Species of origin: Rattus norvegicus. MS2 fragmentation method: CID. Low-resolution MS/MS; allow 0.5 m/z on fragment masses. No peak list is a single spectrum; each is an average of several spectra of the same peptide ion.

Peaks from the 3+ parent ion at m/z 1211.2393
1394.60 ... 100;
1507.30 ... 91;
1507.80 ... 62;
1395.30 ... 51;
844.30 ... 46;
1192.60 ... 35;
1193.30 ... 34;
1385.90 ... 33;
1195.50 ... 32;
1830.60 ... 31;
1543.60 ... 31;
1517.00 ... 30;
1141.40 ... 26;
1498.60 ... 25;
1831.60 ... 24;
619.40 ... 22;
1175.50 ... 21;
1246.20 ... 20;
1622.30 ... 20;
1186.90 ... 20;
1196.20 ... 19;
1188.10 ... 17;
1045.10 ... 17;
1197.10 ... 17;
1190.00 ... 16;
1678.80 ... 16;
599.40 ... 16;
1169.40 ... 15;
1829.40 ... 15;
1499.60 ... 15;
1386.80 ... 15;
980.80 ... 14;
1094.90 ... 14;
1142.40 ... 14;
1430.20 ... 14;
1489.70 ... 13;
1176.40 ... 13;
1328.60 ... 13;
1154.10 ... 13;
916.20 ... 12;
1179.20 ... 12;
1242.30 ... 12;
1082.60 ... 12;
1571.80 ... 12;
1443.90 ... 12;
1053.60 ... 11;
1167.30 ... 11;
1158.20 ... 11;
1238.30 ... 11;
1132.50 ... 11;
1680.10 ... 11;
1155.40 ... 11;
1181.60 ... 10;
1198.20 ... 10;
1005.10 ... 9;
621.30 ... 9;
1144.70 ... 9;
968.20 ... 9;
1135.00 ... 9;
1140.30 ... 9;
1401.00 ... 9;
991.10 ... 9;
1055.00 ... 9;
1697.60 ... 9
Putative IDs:
1) ADSSEEPGAPAETPETQSGSFLDSPVGNQFPILTR [90%]
Modified residues: none
Calculated mass: 3630.6962 Da
Bond coverage: 16 of 34
Fragment assignments:
y5	599.40
y11++	621.30
b9	844.30
y18++	968.20
y20++	1082.60
b22++	1094.90
b12	1141.40
b12 isotope	1142.40
y10	1144.70
y22++	1195.50
b13	1242.30
y23++	1246.20
y12	1328.60
y26++	1394.60
y27++	1430.20
y13 or b29++	1443.90
y29++	1507.30
b30++	1517.00
y30++	1571.80
b32++	1622.30
b33++	1678.80
y32++	1680.10
b17	1697.60